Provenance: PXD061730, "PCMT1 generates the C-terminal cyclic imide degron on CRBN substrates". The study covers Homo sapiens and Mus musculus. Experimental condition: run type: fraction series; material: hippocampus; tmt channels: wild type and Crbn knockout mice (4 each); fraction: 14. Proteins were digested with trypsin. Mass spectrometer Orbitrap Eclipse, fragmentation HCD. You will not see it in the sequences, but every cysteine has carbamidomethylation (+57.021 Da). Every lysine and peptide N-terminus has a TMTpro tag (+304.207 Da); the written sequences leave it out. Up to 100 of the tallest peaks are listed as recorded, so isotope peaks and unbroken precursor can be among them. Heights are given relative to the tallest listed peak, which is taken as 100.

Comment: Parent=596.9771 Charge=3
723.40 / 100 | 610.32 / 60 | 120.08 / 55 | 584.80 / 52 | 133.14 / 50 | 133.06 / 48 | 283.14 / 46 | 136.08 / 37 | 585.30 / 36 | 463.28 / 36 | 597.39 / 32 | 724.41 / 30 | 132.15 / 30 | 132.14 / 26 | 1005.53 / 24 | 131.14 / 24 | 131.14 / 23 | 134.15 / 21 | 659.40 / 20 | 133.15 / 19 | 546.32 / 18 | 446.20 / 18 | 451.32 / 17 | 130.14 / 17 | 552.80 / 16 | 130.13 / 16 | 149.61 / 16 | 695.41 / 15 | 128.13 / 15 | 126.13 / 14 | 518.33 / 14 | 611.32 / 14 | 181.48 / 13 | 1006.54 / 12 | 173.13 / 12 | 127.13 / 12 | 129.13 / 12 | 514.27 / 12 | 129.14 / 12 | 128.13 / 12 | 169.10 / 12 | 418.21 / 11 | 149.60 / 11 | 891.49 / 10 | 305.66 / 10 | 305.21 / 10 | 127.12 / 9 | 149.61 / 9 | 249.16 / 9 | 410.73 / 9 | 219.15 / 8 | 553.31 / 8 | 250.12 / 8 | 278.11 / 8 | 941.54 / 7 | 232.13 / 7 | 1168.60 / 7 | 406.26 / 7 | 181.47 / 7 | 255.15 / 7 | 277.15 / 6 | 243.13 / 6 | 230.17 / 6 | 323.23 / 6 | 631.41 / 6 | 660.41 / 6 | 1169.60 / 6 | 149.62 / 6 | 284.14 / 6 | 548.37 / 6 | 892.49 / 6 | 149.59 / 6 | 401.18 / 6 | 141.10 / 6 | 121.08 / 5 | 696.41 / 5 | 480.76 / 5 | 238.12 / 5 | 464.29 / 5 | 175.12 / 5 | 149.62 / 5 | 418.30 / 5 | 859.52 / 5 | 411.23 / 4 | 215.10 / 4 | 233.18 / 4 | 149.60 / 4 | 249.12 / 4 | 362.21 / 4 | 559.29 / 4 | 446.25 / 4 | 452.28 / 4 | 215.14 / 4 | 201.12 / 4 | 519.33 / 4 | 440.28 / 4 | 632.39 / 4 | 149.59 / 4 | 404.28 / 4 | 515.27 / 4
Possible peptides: {"TGM(+15.99)LPANYIEFVN": 0.99}
PTMs: oxidation on M3 | Elemental formula: C75[13C]7H126N16[15N]2O24S | Monoisotopic mass: 1787.9089 Da | Error: +0.3 ppm | Share of listed intensity explained: 63% | Bond coverage: 8 of 12 | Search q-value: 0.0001 | Measured neutral mass: 1787.909 Da
Annotation: 120.08 = Imm-F | 121.08 = Imm-F isotope | 126.13 = reporter ion | 127.12 = reporter ion | 127.13 = reporter ion | 128.13 = reporter ion | 128.13 = reporter ion | 129.13 = reporter ion | 129.14 = reporter ion | 130.13 = reporter ion | 130.14 = reporter ion | 131.14 = reporter ion | 131.14 = reporter ion | 132.14 = reporter ion | 132.15 = reporter ion | 133.14 = reporter ion | 133.15 = reporter ion | 134.15 = reporter ion | 136.08 = Imm-Y | 215.10 = y2-NH3 | 232.13 = y2 | 283.14 = internal PAN | 284.14 = internal PAN isotope | 305.21 = whole tag | 406.26 = b1 | 446.20 = internal PANY | 463.28 = b2 | 464.29 = b2 isotope | 546.32 = b3-CH4SO | 559.29 = internal PANYI | 610.32 = b3 | 611.32 = b3 isotope | 659.40 = b4-CH4SO | 660.41 = b4-CH4SO isotope | 695.41 = a4 | 696.41 = a4 isotope | 723.40 = b4 | 724.41 = b4 isotope | 891.49 = b6 | 892.49 = b6 isotope | 941.54 = b7-CH4SO | 1005.53 = b7 | 1006.54 = b7 isotope | 1168.60 = b8 | 1169.60 = b8 isotope